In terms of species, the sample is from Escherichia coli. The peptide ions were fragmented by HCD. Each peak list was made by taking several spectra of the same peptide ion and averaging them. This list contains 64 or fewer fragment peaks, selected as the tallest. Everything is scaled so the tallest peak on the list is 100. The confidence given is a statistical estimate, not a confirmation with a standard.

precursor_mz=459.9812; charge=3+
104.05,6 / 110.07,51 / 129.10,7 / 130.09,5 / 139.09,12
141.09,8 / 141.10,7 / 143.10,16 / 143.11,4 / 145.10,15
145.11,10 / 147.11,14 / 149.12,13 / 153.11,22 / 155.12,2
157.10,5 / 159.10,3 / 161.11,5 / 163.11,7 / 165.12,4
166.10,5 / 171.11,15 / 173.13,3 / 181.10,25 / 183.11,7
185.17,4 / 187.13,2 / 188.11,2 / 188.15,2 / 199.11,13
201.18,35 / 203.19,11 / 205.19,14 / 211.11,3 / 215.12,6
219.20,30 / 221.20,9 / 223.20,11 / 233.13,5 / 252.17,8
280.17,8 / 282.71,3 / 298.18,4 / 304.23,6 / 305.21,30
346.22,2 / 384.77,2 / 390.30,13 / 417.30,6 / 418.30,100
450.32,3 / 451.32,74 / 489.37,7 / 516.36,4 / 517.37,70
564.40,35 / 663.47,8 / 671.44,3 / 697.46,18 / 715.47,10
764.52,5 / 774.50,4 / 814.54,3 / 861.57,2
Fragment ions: 171.11 int PT-28 | 181.10 int PT-18 | 199.11 int PT | 280.17 int VPT-18 | 282.71 y2^2+ | 298.18 int VPT | 305.21 cleaved tag | 390.30 a1 | 418.30 b1 | 451.32 y1 | 489.37 a2 | 517.37 b2 | 564.40 y2 | 663.47 y3 | 697.46 b4-18 | 715.47 b4 | 764.52 y4 | 814.54 b5 | 861.57 y5
Assignment: [iTRAQ8plex]-IVPTVLK[iTRAQ8plex]
Match confidence: 0.99
Also possible: none close
Formula: C51[13C]14H116N14[15N]2O15 | Calculated monoisotopic mass: 1376.9216 Da | Intensity explained: 52% | Taxon: Escherichia coli